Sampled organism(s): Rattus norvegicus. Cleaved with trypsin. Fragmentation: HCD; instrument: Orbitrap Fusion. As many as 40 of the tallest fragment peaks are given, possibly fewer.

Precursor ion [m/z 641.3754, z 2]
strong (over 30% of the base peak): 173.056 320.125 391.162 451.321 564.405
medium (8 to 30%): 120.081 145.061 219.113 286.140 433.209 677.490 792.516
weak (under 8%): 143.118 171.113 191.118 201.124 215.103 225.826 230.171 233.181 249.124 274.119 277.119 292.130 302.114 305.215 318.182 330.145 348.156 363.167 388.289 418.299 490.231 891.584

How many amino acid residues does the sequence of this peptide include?
The peptide is 8 residues long.

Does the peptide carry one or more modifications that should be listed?
Yes. Modification entry: acetylation on the N-terminus and a TMTpro tag on K8.

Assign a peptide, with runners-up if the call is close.
(ac)-NYAVVELK(tmtpro)
Confidence: firm, 99%

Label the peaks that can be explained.
451.321 is y1, 564.405 is y2, 792.516 is y4, 891.584 is y5, 320.125 is b2, 391.162 is b3, 490.231 is b4, 302.114 is b2-H2O, 292.130 is a2, 363.167 is a3, 143.118 is AV-CO internal, 171.113 is AV internal, 305.215 is whole tag

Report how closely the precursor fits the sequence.
Error in ppm: +4.8 (calculated m/z 641.3723).

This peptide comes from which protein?
Sodium/potassium-transporting ATPase subunit beta-1-interacting protein (Nkain2, A0ABK0L100), residues 2 to 9.

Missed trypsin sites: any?
None present.

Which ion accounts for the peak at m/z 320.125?
You are looking at b2 at m/z 320.125, which corresponds to the first 2 residues (NY), charge 1+.